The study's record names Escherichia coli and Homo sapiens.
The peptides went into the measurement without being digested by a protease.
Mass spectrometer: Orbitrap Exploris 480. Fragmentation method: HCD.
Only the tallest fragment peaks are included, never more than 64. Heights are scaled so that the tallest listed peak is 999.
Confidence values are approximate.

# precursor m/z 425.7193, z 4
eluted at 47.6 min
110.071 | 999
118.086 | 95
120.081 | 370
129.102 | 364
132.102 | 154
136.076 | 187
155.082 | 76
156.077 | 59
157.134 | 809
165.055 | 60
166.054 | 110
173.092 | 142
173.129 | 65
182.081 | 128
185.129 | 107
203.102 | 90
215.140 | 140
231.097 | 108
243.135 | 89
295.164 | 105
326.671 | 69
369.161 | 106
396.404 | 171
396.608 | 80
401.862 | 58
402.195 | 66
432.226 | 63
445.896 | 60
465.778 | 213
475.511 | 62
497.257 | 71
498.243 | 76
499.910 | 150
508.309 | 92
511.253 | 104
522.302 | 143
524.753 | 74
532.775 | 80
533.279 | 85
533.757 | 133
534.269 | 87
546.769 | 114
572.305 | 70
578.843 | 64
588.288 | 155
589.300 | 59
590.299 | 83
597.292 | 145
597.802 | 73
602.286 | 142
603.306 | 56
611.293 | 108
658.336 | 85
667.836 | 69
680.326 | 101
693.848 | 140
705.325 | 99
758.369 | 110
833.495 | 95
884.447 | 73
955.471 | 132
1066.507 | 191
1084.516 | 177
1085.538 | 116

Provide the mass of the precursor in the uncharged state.
That works out to 1698.848 Da: (m/z − 1.00728) × 4.

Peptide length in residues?
Residue count: 15.

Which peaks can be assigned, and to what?
  182.08 y1 +Y
  295.16 y2 +L
  432.23 y3 +H
  590.30 y5 +SA
  705.33 y6 +D
  955.47 y8 +HI
  658.34 y11^2+ +GFR
  693.85 y12^2+ +A
  758.37 y13^2+ +E
  185.13 b2 +AI
  589.30 b6
  157.13 a2
  110.07 imm(H)
  120.08 imm(F)
  136.08 imm(Y)

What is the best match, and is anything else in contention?
  AIEAGFRHIDSAHLY | 99%

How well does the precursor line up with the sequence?
The expected m/z is 425.7192, making the error +0.2 ppm.

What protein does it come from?
Aldo-keto reductase family 1 member C1 (AKR1C1, Q04828, Homo sapiens), residues 41 to 55 (not unique: other genes encoding it, 1).

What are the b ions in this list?
b2 and b6.